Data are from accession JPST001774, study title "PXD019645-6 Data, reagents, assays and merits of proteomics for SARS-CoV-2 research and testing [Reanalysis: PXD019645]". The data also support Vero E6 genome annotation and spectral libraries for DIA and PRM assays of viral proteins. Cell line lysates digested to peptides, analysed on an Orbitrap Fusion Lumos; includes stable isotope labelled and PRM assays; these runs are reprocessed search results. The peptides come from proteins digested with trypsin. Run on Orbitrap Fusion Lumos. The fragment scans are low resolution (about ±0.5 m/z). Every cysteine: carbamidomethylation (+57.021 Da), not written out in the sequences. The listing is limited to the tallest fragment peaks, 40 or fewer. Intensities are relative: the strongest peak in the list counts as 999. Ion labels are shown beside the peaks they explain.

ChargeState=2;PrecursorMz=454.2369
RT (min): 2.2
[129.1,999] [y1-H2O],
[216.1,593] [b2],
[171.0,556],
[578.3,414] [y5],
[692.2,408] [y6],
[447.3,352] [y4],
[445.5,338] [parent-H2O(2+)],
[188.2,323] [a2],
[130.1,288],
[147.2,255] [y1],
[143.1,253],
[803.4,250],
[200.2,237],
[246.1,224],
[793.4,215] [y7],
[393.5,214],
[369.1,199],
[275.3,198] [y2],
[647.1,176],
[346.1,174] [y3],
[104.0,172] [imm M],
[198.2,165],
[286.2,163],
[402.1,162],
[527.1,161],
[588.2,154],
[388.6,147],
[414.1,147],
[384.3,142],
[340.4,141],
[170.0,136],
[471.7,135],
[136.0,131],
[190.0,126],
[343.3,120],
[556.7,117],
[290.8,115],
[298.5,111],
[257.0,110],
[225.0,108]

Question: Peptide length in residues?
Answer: 8 residues long.

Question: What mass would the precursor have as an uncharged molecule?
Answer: It is 906.459 Da, since (m/z − 1.00728) × 2 gives that value.

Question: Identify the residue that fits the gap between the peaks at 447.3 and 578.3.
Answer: Spacing 131.0 -> methionine (M), residue mass 131.0.

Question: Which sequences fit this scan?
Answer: {"NTNMTAKK": 0.99}

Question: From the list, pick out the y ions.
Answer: y1, y2, y3, y4, y5, y6 and y7.